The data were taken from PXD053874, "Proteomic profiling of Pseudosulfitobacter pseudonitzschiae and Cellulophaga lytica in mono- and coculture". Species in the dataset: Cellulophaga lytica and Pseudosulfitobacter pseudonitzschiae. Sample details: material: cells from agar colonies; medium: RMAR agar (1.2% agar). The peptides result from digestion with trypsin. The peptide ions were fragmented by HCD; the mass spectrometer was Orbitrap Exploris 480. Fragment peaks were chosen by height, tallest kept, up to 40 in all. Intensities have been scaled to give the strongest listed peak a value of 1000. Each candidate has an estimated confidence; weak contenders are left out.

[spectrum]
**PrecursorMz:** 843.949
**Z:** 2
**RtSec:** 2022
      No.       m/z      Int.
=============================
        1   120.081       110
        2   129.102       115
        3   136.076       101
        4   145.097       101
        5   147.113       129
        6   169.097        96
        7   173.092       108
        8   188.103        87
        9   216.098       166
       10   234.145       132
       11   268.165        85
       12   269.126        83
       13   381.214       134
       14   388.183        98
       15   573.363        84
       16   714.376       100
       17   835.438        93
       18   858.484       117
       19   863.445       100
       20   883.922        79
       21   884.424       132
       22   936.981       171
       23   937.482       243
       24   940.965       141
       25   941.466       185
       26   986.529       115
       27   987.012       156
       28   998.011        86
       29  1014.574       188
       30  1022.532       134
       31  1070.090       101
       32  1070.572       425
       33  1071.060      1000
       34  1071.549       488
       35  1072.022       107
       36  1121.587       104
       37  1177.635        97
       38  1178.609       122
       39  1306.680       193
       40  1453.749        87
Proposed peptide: RLIVGGFDGVYEFSK, probability 0.90
Mods: none
Molecular formula: C79H119N19O22
Calculated monoisotopic mass: 1685.8777 Da
Cleavages seen: 6 of 14
Protein's organism: Cellulophaga lytica
Measured neutral mass: 1685.883 Da
Stretches of unproven order: R1-D8, G9-V10
Identified fragments:
mz,ion
120.08,immonium F
129.10,y1-H2O+
136.08,immonium Y
147.11,y1+
234.15,y2+
381.21,y3+
835.44,precursor-NH3++
858.48,b8+
1014.57,b10+
1177.64,b11+
1306.68,b12+
1453.75,b13+